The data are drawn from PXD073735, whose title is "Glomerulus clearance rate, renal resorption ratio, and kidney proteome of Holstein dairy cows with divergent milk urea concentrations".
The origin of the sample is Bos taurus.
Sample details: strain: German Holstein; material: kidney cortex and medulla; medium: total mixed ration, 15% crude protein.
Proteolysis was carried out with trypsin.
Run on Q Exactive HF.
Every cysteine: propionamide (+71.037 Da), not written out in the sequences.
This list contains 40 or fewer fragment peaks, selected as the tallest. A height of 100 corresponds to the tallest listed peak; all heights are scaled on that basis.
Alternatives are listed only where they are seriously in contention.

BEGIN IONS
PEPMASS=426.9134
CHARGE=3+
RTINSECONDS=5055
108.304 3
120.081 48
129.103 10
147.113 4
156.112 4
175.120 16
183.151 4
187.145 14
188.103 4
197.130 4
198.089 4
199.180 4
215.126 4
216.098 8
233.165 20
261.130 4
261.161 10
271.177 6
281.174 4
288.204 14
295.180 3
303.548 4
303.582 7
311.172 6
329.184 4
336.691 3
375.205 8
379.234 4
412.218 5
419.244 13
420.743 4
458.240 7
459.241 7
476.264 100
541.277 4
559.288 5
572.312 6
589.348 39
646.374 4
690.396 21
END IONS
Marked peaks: y1 +R 175.12 | y2 +I 288.20 | y3 +M 419.24 | y4 +G 476.26 | y5 +L 589.35 | y5^2 295.18 | y6 +T 690.40 | b2 +FL 261.16 | b3 +N 375.21 | y2-NH3 271.18 | y4-NH3 459.24 | b4-H2O 458.24 | b5-NH3 572.31 | a2 233.17 | internal NT-CO 188.10 | internal NT-H2O 198.09 | internal NT 216.10 | internal LNT-H2O 311.17 | internal LNT 329.18 | immonium F 120.08
Likeliest peptide: FLNTLTLGMIR [confident]
Mods: none
Theoretical neutral mass: 1277.7166 Da
Precursor error: +1.4 ppm
Explained intensity: 78%
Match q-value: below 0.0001
Protein match: 3-hydroxyisobutyryl-CoA hydrolase, mitochondrial (HIBCH, Q2HJ73)
Protein's organism: Bos taurus
Precursor neutral mass: 1277.718 Da
Residues whose order the peaks leave open: F1-L2, T4-L5